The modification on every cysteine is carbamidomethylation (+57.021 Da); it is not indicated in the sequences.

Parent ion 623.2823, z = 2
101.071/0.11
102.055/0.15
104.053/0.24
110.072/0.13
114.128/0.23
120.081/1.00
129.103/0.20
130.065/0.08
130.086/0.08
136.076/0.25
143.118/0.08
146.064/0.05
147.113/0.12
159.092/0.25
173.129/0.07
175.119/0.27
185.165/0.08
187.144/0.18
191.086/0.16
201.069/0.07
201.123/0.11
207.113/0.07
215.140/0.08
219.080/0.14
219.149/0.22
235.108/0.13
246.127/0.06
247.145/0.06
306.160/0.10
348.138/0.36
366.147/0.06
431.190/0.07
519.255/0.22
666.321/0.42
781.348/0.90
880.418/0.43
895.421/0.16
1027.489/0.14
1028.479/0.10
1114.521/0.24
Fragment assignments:
175.119: y1 +R
519.255: y5
666.321: y6 +F
781.348: y7 +D
880.418: y8 +V
1027.489: y9 +F
1114.521: y10 +S
219.080: b2 +MS
366.147: b3 +F
431.190: y4-17
201.069: b2-18
348.138: b3-18
191.086: a2
207.113: internal SF-28
219.149: internal FV-28
235.108: internal SF
247.145: internal FV
102.055: immonium E
104.053: immonium M
120.081: immonium F
Putative peptide: MSFVDFAGSER
Reliability: 0.99
Alternative assignments: -
Modified residues: none
Error: +0.4 ppm
Matched intensity: 68%
Neutral mass: 1244.550 Da
Residues the ladder does not order: A7-E10

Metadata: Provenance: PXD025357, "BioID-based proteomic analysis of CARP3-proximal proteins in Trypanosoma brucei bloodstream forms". Derived from Trypanosoma brucei. Protease for the digest: trypsin. Recorded on Q Exactive. Processing: isotope clusters collapsed and converted to charge 1; other peaks left as measured.